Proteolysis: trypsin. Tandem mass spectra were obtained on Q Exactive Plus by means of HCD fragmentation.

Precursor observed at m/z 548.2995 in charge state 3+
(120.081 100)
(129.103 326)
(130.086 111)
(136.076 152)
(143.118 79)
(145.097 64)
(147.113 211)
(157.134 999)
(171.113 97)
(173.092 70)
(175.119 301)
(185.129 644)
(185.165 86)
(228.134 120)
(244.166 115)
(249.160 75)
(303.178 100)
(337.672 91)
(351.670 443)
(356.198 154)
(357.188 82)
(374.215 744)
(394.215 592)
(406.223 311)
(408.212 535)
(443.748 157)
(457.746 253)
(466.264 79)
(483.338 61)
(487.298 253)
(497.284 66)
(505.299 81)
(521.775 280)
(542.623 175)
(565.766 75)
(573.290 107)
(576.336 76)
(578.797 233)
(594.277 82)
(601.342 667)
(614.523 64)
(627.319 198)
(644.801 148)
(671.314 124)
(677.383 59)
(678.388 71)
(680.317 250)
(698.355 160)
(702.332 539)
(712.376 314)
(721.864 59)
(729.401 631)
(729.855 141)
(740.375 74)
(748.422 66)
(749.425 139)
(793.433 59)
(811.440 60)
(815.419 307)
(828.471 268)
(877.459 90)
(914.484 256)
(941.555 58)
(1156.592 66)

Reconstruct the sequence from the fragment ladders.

Taking the precursor at m/z 548.2995 with its charge of 3+, we get a neutral mass of 1641.877 Da.

y ladder (C-terminus first), start = water + proton (19.018):
y1 175.119: +156.101 = R
y2 303.178: +128.059 = Q
y3 374.215: +71.037 = A
y4 487.298: +113.083 = L/I
y5 601.342: +114.044 = N
y6 729.401: +128.059 = Q
y7 828.471: +99.070 = V
y8 941.555: +113.084 = L/I
From the last y ion to the intact peptide (MH+): 701.33 = a gap (residues unknown)

The b ions, taken from the N-terminus, build up from a proton (1.007):
b2 185.129: +184.122 = a gap that could be A + L/I
b(n) 573.290: +388.161 = a gap (residues unknown)
b(n) 702.332: +129.042 = E
b(n) 815.419: +113.087 = L/I
b(n) 914.484: +99.065 = V
b(n) 1156.592: +242.108 = a gap that could be E + L/I, or N + Q

Reading, N- to C-terminus: [gap 184.122][gap 388.161]ELVQNLAQR (unresolved stretches are given as masses). L is written for L/I.

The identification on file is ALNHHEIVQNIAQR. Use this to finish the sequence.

Gap 184.122 -> AL (184.121)
Gap 388.161 -> NHH (388.161)
Peptide mass: 1641.870 Da (calculated).

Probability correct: 0.99
Ion assignments:
m/z 157.134: a2+
m/z 175.119: y1+
m/z 185.129: b2+
m/z 228.134: int LN
m/z 303.178: y2+
m/z 351.670: b6++
m/z 357.188: y3-NH3+
m/z 374.215: y3+
m/z 406.223: y7-NH3++
m/z 408.212: b7++
m/z 457.746: b8++
m/z 487.298: y4+
m/z 521.775: b9++
m/z 542.623: parent-NH3+++
m/z 573.290: b5+
m/z 578.797: b10++
m/z 601.342: y5+
m/z 702.332: b6+
m/z 712.376: y6-NH3+
m/z 729.401: y6+
m/z 811.440: y7-NH3+
m/z 815.419: b7+
m/z 828.471: y7+
m/z 914.484: b8+
m/z 941.555: y8+
m/z 1156.592: b10+